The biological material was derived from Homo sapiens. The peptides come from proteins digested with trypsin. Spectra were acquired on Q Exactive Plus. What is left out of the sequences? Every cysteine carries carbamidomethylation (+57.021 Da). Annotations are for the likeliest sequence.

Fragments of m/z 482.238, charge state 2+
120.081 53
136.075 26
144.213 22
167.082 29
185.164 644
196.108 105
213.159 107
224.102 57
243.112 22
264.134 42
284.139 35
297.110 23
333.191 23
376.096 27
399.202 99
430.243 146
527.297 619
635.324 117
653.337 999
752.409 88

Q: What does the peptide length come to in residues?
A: 8 residues long.

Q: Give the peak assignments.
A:
* 333.191 = y2
* 430.243 = y3
* 527.297 = y4
* 213.159 = b2
* 653.337 = y6-H3PO4
* 752.409 = y7-H3PO4
* 185.164 = a2
* 284.139 = PW internal

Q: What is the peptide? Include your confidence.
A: LVGS[+79.9663]PPWK
Estimated probability: 99%

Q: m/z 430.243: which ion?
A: m/z 430.243 is due to y3, that is, the last 3 residues (PWK), charge 1+.

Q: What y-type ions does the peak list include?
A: y2, y3 and y4.

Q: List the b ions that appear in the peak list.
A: b2.

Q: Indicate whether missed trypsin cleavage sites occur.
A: None present.